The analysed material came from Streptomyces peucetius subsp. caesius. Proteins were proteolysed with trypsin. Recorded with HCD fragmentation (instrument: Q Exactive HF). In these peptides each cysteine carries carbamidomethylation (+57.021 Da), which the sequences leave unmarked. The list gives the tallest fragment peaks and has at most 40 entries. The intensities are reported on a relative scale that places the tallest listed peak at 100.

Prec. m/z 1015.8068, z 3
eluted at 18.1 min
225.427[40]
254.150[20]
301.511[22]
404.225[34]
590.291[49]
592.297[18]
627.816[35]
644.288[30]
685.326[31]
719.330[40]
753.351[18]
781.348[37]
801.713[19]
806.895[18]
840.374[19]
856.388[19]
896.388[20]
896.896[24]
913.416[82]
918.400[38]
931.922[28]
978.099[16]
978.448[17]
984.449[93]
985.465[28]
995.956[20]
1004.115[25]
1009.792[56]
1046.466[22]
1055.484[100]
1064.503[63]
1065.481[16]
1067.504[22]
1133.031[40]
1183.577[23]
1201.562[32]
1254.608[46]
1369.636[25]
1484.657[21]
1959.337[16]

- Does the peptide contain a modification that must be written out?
  No, none.

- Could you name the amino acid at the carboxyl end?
  Residue: arginine (R).

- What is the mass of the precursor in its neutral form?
  In daltons, 3044.399, from (m/z − 1.00728) × 3.

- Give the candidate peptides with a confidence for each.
  LSAAADDHHGASATGAKDDAKAAGHEGEAASR [99%]

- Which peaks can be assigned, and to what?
  254.150	b3-18
404.225	y4
590.291	y6
592.297	y12(2+)
627.816	y13(2+)
644.288	b7
685.326	y14(2+)
719.330	y7
753.351	a8
781.348	b8
806.895	y16(2+)
856.388	y8
896.388	b19(2+)
896.896	b19(2+) isotope
913.416	y9
918.400	b9
931.922	b20(2+)
984.449	y10
995.956	b21(2+)
1009.792	parent-18(3+)
1046.466	b11
1055.484	y11
1064.503	y23(2+)
1133.031	y24(2+)
1183.577	y12
1201.562	y25(2+)
1254.608	y13
1369.636	y14
1484.657	y15

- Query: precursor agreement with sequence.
  The calculated m/z equals 1015.8050; accordingly, the error equals +1.8 ppm.

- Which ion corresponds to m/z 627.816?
  The signal at m/z 627.816 corresponds to y13(2+), namely the last 13 residues (AKAAGHEGEAASR), charge 2+.

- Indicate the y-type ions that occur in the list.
  y4, y6, y7, y8, y9, y10, y11, y12, y13, y14, y15, y16, y23, y24 and y25.